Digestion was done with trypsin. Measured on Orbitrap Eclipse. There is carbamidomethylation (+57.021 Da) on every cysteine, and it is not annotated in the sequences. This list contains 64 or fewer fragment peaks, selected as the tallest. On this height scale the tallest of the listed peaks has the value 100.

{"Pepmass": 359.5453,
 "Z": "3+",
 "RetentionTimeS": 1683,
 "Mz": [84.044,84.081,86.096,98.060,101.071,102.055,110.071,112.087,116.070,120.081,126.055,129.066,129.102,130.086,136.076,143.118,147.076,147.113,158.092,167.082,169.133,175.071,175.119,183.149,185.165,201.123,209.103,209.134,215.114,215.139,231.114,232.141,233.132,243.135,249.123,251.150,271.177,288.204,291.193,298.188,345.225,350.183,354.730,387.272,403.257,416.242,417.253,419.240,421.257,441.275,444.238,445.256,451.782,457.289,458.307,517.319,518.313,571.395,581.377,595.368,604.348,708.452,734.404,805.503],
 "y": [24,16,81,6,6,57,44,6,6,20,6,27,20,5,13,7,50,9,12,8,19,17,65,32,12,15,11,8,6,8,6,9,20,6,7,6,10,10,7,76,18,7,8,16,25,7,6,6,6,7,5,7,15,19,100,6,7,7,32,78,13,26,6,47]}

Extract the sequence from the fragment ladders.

Precursor m/z 359.5453 at 3+ works out to 1075.614 Da neutral mass.

The y series goes from the C-terminus, and its starting value is water plus a proton (19.018):
y1 175.119: +156.101 = R
y2 288.204: +113.085 = L/I
y3 387.272: +99.068 = V
y4 458.307: +71.035 = A
y5 595.368: +137.061 = H
y6 708.452: +113.084 = L/I
y7 805.503: +97.051 = P
Between the last y ion and the whole peptide (MH+): 271.12 = a gap that could be D + R

The steps fix [gap 271.12]PLHAVLR, where a mass stands for residues that they leave open. L is written for L/I.

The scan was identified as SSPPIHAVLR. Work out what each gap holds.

SSP weighs 271.117, for the gap of 271.12.
Whole peptide: calculated 1075.614 Da, measured 1075.614.

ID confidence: 0.99
Explained peaks:
  86.096 immonium L/I
  110.071 immonium H
  112.087 immonium R-NH3
  147.076 a_2+
  158.092 y_1-NH3+
  175.071 b_2+
  175.119 y_1+
  209.103 int(HA)
  251.150 int(IH)
  271.177 y_2-NH3+
  288.204 y_2+
  298.188 y_5++
  354.730 y_6++
  387.272 y_3+
  403.257 y_7++
  419.240 int(PIHA)
  421.257 int(IHAV)
  445.256 int(PPIH)
  451.782 y_8++
  458.307 y_4+
  518.313 int(PIHAV)
  595.368 y_5+
  708.452 y_6+
  805.503 y_7+